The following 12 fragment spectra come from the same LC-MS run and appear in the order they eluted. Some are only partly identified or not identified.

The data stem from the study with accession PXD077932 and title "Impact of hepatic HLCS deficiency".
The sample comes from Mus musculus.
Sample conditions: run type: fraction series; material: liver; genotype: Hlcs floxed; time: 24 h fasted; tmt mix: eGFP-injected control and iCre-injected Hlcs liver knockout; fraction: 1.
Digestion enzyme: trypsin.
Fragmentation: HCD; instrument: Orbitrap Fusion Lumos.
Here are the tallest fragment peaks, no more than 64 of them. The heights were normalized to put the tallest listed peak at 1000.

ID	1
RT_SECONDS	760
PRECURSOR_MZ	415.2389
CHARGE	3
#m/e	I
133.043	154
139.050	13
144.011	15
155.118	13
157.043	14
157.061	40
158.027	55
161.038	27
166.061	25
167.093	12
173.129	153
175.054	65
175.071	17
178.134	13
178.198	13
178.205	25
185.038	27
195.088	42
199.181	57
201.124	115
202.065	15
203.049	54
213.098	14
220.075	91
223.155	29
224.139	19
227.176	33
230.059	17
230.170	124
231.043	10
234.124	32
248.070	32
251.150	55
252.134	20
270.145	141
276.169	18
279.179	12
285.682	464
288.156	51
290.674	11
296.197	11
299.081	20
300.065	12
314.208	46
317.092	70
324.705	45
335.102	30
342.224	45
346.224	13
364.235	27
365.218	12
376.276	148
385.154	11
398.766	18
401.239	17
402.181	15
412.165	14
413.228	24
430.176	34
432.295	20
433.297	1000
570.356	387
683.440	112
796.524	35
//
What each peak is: 133.04 = a1+, 157.06 = SS-H2O internal, 167.09 = HG-CO internal, 173.13 = SI-CO internal, 175.07 = SS internal, 195.09 = HG internal, 199.18 = IL-CO internal, 201.12 = SI internal, 220.08 = a2+, 223.16 = LH-CO internal, 227.18 = IL internal, 230.06 = b2-H2O+, 230.17 = cleaved tag, 248.07 = b2+, 251.15 = LH internal, 270.15 = SSI-H2O internal, 285.68 = y3++, 288.16 = SSI internal, 296.20 = SIL-H2O internal, 314.21 = SIL internal, 317.09 = b3-H2O+, 335.10 = b3+, 342.22 = y4++, 364.24 = LLH internal, 376.28 = y1+, 398.77 = y5++, 401.24 = SSIL internal, 430.18 = b4-H2O+, 433.30 = y2+, 570.36 = y3+, 683.44 = y4+, 796.52 = y5+
Best hit: C(cam)SSILLHGK(tmt) [99%]

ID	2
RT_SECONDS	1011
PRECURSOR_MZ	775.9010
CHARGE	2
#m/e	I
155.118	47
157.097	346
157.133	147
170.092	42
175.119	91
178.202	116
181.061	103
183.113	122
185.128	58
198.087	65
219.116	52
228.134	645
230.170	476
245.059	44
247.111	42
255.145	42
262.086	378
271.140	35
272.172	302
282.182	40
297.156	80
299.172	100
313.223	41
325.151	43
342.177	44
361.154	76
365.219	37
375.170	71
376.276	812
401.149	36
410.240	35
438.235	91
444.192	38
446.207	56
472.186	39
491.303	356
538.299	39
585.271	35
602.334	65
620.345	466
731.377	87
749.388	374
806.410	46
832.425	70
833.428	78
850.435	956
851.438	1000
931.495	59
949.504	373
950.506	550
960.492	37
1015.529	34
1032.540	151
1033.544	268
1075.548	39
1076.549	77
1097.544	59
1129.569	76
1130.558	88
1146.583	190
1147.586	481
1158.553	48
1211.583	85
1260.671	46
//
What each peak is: 157.10 = b2+, 157.13 = AI-CO internal, 185.13 = AI internal, 219.12 = M(ox)V-CO internal, 228.13 = b3+, 230.17 = cleaved tag, 247.11 = M(ox)V internal, 262.09 = NM(ox) internal, 299.17 = AIN internal, 361.15 = NM(ox)V internal, 375.17 = INM(ox) internal, 376.28 = y1+, 438.24 = b5-NH3+, 446.21 = AINM(ox) internal, 491.30 = y2+, 538.30 = b6-CH4SO+, 585.27 = b6-NH3+, 602.33 = y3-H2O+, 620.35 = y3+, 731.38 = y4-H2O+, 749.39 = y4+, 832.43 = y5-H2O+, 850.44 = y5+, 851.44 = y5+ M+1, 931.50 = y6-H2O+, 949.50 = y6+, 1032.54 = y7-CH4SO+, 1146.58 = y8-CH4SO+
Best hit: GVAINM(ox)VTEEDK(tmt) [98%]

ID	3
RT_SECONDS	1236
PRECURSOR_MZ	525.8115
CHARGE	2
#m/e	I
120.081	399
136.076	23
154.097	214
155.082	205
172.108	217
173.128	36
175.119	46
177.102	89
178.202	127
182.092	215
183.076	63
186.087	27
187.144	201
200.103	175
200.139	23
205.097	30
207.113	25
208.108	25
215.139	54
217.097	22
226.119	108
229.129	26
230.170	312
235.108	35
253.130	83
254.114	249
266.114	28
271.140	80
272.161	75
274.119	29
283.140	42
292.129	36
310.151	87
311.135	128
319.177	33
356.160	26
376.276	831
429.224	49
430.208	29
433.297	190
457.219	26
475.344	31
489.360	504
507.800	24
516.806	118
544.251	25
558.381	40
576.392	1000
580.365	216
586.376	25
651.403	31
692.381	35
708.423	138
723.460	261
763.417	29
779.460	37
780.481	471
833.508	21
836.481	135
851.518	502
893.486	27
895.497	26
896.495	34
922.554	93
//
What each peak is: 120.08 = immonium F, 172.11 = a2+, 177.10 = GF-CO internal, 182.09 = b2-H2O+, 183.08 = b2-NH3+, 200.10 = b2+, 205.10 = GF internal, 207.11 = FS-CO internal, 217.10 = FS-H2O internal, 230.17 = cleaved tag, 235.11 = FS internal, 253.13 = b3-H2O+, 254.11 = b3-NH3+, 271.14 = b3+, 274.12 = GFS-H2O internal, 292.13 = GFS internal, 310.15 = b4-H2O+, 311.14 = b4-NH3+, 376.28 = y1+, 457.22 = b5-H2O+, 489.36 = y2+, 516.81 = precursor-H2O++, 544.25 = b6-H2O+, 558.38 = y3-H2O+, 576.39 = y3+, 723.46 = y4+, 780.48 = y5+, 833.51 = y6-H2O+, 851.52 = y6+, 922.55 = y7+
Best hit: QAAGFSLK(tmt) [99%]

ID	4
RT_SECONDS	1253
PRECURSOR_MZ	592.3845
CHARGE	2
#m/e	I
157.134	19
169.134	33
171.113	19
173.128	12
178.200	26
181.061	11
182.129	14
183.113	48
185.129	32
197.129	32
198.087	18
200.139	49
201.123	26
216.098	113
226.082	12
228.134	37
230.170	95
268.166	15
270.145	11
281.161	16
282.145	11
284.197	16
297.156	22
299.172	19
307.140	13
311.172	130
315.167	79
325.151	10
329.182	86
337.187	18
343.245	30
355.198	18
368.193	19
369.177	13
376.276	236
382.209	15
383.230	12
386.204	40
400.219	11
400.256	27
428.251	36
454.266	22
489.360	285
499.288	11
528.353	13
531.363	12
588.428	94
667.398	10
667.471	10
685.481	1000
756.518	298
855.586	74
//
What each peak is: 169.13 = PV-CO internal, 171.11 = VA internal, 173.13 = a2+, 183.11 = b2-H2O+, 197.13 = PV internal, 198.09 = SQ-H2O internal, 200.14 = QV-CO internal, 201.12 = b2+, 216.10 = SQ internal, 228.13 = QV internal, 230.17 = cleaved tag, 268.17 = VAP internal, 297.16 = SQV-H2O internal, 299.17 = QVA internal, 311.17 = b3-H2O+, 315.17 = SQV internal, 329.18 = b3+, 343.25 = y4++, 376.28 = y1+, 386.20 = SQVA internal, 400.26 = a4+, 428.25 = b4+, 489.36 = y2+, 499.29 = b5+, 588.43 = y3+, 667.47 = y4-H2O+, 685.48 = y4+, 756.52 = y5+, 855.59 = y6+
Best hit: LSQVAPVLK(tmt) [99%]

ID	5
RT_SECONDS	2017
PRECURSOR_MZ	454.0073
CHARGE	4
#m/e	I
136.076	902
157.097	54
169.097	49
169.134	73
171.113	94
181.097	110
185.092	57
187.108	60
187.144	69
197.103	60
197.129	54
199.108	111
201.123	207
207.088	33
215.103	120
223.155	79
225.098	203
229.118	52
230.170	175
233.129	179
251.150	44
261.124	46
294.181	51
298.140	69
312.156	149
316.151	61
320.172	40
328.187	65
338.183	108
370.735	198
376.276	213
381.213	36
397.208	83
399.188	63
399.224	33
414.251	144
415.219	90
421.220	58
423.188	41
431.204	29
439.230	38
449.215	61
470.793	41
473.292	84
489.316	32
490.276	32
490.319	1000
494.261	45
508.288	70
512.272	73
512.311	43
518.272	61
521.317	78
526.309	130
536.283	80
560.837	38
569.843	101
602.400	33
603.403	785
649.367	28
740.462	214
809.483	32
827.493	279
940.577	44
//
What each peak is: 136.08 = immonium Y, 157.10 = SP-CO internal, 171.11 = PT-CO internal, 181.10 = PT-H2O internal, 185.09 = SP internal, 187.11 = a2+, 197.10 = SH-CO internal, 199.11 = PT internal, 201.12 = LS internal, 207.09 = SH-H2O internal, 215.10 = b2+, 223.16 = HI-CO internal, 225.10 = SH internal, 229.12 = DL internal, 230.17 = cleaved tag, 233.13 = PY-CO internal, 251.15 = HI internal, 261.12 = PY internal, 298.14 = DLS-H2O internal, 316.15 = DLS internal, 320.17 = ISH-H2O internal, 328.19 = b3+, 338.18 = ISH internal, 370.74 = y4++, 376.28 = y1+, 397.21 = b4-H2O+, 399.22 = PTIS internal, 414.25 = y5++, 415.22 = b4+, 439.23 = TISH internal, 470.79 = y6++, 473.29 = y2-NH3+, 490.32 = y2+, 494.26 = b5-H2O+, 512.27 = b5+, 512.31 = y7-H2O++, 521.32 = y7++, 536.28 = PTISH internal, 560.84 = y8-H2O++, 569.84 = y8++, 603.40 = y3+, 649.37 = PTISHI internal, 740.46 = y4+, 809.48 = y5-H2O+, 827.49 = y5+, 940.58 = y6+
Best hit: VDLSPYPTISHINK(tmt) [99%]

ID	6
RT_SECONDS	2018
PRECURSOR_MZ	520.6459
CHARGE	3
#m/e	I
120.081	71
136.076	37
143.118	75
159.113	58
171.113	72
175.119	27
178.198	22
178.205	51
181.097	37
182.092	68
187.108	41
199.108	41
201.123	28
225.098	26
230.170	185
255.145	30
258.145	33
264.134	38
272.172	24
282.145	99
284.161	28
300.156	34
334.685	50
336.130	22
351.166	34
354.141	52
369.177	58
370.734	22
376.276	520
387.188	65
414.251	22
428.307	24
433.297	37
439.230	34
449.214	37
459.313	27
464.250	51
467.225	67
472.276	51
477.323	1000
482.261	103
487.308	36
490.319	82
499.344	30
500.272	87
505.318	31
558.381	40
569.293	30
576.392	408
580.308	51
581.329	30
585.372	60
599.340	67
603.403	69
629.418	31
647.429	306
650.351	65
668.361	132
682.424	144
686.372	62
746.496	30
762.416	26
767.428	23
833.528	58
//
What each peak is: 143.12 = VA-CO internal, 159.11 = VS-CO internal, 171.11 = VA internal, 181.10 = PT-H2O internal, 187.11 = VS internal, 199.11 = PT internal, 201.12 = SL internal, 230.17 = cleaved tag, 258.15 = SVA internal, 282.15 = PTT-H2O internal, 300.16 = PTT internal, 376.28 = y1+, 387.19 = PTTS internal, 459.31 = y2-H2O+, 477.32 = y2+, 500.27 = PTTSL internal, 558.38 = y3-H2O+, 576.39 = y3+, 599.34 = PTTSLV internal, 629.42 = y4-H2O+, 647.43 = y4+, 746.50 = y5+, 833.53 = y6+
Best hit: GAPTTSLVSVAVTK(tmt) [90%]

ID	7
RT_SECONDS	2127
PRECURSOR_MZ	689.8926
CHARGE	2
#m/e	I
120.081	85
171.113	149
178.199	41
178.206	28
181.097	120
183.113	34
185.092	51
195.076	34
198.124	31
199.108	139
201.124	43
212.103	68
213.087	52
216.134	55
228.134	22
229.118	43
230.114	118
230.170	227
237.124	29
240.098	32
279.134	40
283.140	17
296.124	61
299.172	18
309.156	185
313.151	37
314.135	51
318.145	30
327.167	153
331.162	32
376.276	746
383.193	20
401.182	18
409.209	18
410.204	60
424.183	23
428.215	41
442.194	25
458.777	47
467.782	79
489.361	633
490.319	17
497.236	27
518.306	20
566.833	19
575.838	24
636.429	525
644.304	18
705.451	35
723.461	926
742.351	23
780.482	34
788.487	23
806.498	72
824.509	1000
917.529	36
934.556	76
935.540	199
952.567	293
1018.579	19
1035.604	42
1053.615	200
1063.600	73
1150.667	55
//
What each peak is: 120.08 = immonium F, 171.11 = PT-CO internal, 181.10 = PT-H2O internal, 185.09 = DP-CO internal, 199.11 = PT internal, 201.12 = a2+, 212.10 = TQ-H2O internal, 213.09 = DP internal, 229.12 = b2+, 230.11 = TQ internal, 230.17 = cleaved tag, 296.12 = DPT-H2O internal, 309.16 = PTQ-H2O internal, 313.15 = TQT-H2O internal, 314.14 = DPT internal, 327.17 = PTQ internal, 331.16 = TQT internal, 376.28 = y1+, 409.21 = b4-H2O+, 428.22 = PTQT internal, 442.19 = DPTQ internal, 467.78 = y6-H2O++, 489.36 = y2+, 518.31 = y7-H2O++, 566.83 = y8-H2O++, 575.84 = y8++, 636.43 = y3+, 705.45 = y4-H2O+, 723.46 = y4+, 806.50 = y5-H2O+, 824.51 = y5+, 934.56 = y6-H2O+, 935.54 = y6-NH3+, 952.57 = y6+, 1035.60 = y7-H2O+, 1053.62 = y7+, 1150.67 = y8+
Best hit: LDPTQTSFLK(tmt) [99%]

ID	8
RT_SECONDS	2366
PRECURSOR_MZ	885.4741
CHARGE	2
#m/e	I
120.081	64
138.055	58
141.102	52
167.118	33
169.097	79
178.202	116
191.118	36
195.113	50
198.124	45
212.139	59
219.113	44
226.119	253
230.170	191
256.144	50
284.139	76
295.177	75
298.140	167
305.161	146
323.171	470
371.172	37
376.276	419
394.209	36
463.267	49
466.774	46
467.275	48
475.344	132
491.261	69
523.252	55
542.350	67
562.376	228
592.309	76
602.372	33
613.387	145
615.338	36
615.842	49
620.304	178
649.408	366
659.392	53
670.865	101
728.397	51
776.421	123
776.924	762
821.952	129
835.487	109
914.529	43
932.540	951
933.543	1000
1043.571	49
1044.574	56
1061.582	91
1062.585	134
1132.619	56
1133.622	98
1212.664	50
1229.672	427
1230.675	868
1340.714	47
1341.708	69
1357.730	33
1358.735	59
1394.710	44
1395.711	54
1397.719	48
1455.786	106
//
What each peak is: 120.08 = immonium F, 191.12 = a2+, 219.11 = b2+, 230.17 = cleaved tag, 298.14 = PAE internal, 323.17 = PPQ internal, 371.17 = PWS internal, 376.28 = y1+, 394.21 = APPQ internal, 475.34 = y2+, 491.26 = PPQPA internal, 523.25 = PQPAE internal, 562.38 = y3+, 615.34 = y9++, 615.84 = y9++ M+1, 620.30 = PPQPAE internal, 649.41 = y4+, 776.42 = y12++, 835.49 = y5+, 914.53 = y6-H2O+, 932.54 = y6+, 933.54 = y6+ M+1, 1043.57 = y7-H2O+, 1044.57 = y7-H2O+ M+1, 1061.58 = y7+, 1132.62 = y8+, 1229.67 = y9+, 1340.71 = y10-NH3+, 1341.71 = y10-NH3+ M+1, 1357.73 = y10+
Best hit: FAPPQPAEPWSSVK(tmt) [99%]

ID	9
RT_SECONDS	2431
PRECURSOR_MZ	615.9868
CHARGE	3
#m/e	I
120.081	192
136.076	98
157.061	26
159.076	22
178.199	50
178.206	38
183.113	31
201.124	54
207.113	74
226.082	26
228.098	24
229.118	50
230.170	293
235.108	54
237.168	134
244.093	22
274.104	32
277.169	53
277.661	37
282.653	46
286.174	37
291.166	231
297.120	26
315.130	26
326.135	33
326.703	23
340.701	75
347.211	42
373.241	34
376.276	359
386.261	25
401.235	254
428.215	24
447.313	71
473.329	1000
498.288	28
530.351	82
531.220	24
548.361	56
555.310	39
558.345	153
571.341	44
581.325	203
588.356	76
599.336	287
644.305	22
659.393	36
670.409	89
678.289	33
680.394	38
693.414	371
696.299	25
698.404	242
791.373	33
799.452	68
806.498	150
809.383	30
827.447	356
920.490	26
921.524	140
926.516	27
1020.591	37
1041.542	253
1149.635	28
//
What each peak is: 120.08 = immonium F, 207.11 = a2+, 230.17 = cleaved tag, 235.11 = b2+, 237.17 = y2++, 274.10 = SAD internal, 376.28 = y1+, 473.33 = y2+, 588.36 = y3+, 659.39 = y4+, 696.30 = b7-H2O+, 809.38 = b8-H2O+, 920.49 = y7+
Best hit: FSFSGSTLVSSSADPK(tmt) [85%]

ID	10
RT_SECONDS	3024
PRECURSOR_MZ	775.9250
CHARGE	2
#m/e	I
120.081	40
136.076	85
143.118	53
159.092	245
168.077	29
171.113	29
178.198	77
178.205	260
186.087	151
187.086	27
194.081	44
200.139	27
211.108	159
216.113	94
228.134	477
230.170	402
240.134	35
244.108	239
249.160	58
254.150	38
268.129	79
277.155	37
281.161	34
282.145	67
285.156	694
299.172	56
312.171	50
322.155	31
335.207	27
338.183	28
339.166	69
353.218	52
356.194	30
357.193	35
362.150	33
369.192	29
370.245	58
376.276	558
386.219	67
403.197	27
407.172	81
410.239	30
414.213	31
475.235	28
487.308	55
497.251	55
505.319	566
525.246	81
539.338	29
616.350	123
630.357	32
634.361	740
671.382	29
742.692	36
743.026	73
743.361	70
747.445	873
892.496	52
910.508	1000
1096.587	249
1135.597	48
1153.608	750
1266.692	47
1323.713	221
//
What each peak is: 136.08 = immonium Y, 143.12 = GI-CO internal, 159.09 = immonium W, 171.11 = GI internal, 186.09 = QG internal, 200.14 = a2+, 211.11 = b2-NH3+, 216.11 = GW-CO internal, 228.13 = b2+, 230.17 = cleaved tag, 244.11 = GW internal, 249.16 = YL-CO internal, 268.13 = b3-NH3+, 277.16 = YL internal, 285.16 = b3+, 299.17 = QGI internal, 356.19 = QGIG internal, 357.19 = IGW internal, 376.28 = y1+, 407.17 = GWY internal, 414.21 = GIGW internal, 487.31 = y2-H2O+, 505.32 = y2+, 616.35 = y3-H2O+, 634.36 = y3+, 747.45 = y4+, 892.50 = y5-H2O+, 910.51 = y5+, 1096.59 = y6+, 1135.60 = y7-H2O+, 1153.61 = y7+, 1266.69 = y8+, 1323.71 = y9+
Best hit: VQGIGWYLEEK(tmt) [99%]

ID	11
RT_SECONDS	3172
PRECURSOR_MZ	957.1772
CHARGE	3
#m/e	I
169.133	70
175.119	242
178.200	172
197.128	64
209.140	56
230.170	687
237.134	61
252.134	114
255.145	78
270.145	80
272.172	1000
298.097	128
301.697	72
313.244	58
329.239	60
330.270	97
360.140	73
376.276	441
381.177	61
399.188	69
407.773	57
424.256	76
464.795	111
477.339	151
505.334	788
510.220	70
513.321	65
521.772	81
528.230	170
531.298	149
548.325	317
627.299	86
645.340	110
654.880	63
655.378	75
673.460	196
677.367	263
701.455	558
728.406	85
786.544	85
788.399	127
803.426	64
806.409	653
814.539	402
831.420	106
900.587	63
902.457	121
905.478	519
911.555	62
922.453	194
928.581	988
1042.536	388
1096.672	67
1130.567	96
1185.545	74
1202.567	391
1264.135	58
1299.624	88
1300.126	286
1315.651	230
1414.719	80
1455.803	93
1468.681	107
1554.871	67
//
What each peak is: 169.13 = PV-CO internal, 197.13 = PV internal, 209.14 = HV-CO internal, 230.17 = cleaved tag, 237.13 = HV internal, 252.13 = PAT-H2O internal, 270.15 = PAT internal, 298.10 = C(cam)H internal, 301.70 = b3++, 330.27 = a1+, 360.14 = TEE internal, 376.28 = y1+, 399.19 = PATE internal, 407.77 = b5++, 424.26 = PVLN internal, 464.80 = b6++, 477.34 = a2+, 505.33 = b2+, 513.32 = b7++, 521.77 = y7++, 528.23 = PATEE internal, 531.30 = y3-NH3+, 548.33 = y3+, 627.30 = PATEEV internal, 654.88 = b10-H2O++, 655.38 = b10-H2O++ M+1, 673.46 = a4+, 677.37 = y4+, 701.46 = b4+, 728.41 = b11++, 786.54 = a5+, 788.40 = y5-H2O+, 806.41 = y5+, 814.54 = b5+, 900.59 = a6+, 905.48 = y6+, 911.56 = b6-NH3+, 928.58 = b6+, 1042.54 = y7+, 1096.67 = b8+, 1185.55 = y8-NH3+, 1202.57 = y8+, 1315.65 = y9+, 1414.72 = y10+, 1455.80 = b11+, 1554.87 = b12+
Best hit: K(tmt)FPVLNPATEEVIC(cam)HVEEGDK(tmt) [65%] / (tmt)-KFPVLNPATEEVIC(cam)HVEEGDK(tmt) [35%]
Same sequence; the site is what is uncertain.

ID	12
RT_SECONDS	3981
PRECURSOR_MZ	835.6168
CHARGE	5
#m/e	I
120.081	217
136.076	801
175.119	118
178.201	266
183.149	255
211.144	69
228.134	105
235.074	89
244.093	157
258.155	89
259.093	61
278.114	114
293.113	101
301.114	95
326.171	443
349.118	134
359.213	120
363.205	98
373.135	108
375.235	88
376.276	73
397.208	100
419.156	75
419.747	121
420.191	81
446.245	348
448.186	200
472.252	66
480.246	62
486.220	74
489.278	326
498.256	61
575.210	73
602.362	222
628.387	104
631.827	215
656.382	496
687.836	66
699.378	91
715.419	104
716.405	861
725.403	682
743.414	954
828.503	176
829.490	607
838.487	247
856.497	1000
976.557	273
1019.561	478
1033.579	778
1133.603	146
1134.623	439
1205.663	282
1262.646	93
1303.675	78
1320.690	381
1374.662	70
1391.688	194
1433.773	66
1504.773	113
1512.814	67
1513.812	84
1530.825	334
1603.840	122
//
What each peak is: 120.08 = immonium F, 136.08 = immonium Y, 175.12 = y1+, 183.15 = PL-CO internal, 211.14 = PL internal, 228.13 = VQ internal, 235.07 = SM(ox) internal, 244.09 = NE internal, 259.09 = EE internal, 278.11 = YN internal, 293.11 = YE internal, 301.11 = QGD internal, 326.17 = PID internal, 349.12 = SM(ox)N internal, 359.21 = b1+, 373.14 = NEE internal, 375.24 = y3+, 397.21 = PIDA internal, 446.25 = b2+, 448.19 = VSM(ox)N internal, 472.25 = y4-NH3+, 486.22 = NEEL internal, 489.28 = y4+, 498.26 = PIDAT internal, 602.36 = y5+, 628.39 = a4+, 656.38 = b4+, 699.38 = y6-NH3+, 715.42 = a5+, 716.41 = y6+, 725.40 = b5-H2O+, 743.41 = b5+, 828.50 = a6+, 829.49 = y7+, 838.49 = b6-H2O+, 856.50 = b6+, 976.56 = y8+, 1019.56 = b7+, 1033.58 = y9+, 1133.60 = b8+, 1134.62 = y10+, 1205.66 = y11+, 1262.65 = b9+, 1303.68 = y12-NH3+, 1320.69 = y12+, 1374.66 = b10-NH3+, 1391.69 = b10+, 1433.77 = y13+, 1504.77 = b11+, 1512.81 = y14-H2O+, 1513.81 = y14-NH3+, 1530.83 = y14+, 1603.84 = b12+
Best hit: (tmt)-ESPLSLYNEELVSM(ox)NVQGDYEPIDATGFININSLR selected as M+1 [95%]